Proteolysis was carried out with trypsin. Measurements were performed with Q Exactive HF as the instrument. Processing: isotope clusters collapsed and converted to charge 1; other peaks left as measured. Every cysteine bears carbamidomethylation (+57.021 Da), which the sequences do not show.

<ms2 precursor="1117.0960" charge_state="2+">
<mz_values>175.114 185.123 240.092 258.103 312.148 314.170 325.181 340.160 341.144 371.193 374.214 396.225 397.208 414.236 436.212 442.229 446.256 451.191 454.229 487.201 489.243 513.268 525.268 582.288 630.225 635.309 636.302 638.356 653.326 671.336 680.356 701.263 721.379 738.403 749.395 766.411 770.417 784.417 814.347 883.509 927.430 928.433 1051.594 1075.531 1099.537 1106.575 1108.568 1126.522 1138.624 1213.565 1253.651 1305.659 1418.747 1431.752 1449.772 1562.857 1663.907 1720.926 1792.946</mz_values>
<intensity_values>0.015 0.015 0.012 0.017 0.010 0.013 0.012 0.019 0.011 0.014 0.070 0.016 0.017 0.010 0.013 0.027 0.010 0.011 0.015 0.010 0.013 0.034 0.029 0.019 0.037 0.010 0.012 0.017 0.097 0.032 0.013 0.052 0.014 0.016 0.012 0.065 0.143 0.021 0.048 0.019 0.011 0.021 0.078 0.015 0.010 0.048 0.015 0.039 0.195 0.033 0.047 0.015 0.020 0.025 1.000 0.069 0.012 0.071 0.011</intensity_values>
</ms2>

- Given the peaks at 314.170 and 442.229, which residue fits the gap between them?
  They sit 128.059 apart, and that matches glutamine (Q) (residue mass 128.059).

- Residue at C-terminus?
  That is arginine (R).

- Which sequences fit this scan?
  1. ALEQAGTIPVDSPALPALDQAR (99%)

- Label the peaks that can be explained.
  1449.772: y14, 1138.624: y11, 770.417: y7, 653.326: b7-H2O, 1051.594: y10, 1720.926: y17, 374.214: y3, 1562.857: y15, 766.411: b8-H2O, 1253.651: y12, 513.268: b5, 671.336: b7, 525.268: internal PALDQ, 442.229: b4, 1431.752: y14-H2O, 784.417: b8, 883.509: y8, 397.208: internal PALD, 371.193: internal LEQ, 489.243: y4, 314.170: b3, 1663.907: y16, 414.236: a4

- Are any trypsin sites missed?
  No missed cleavages.

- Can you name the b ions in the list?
  b3, b4, b5, b7 and b8.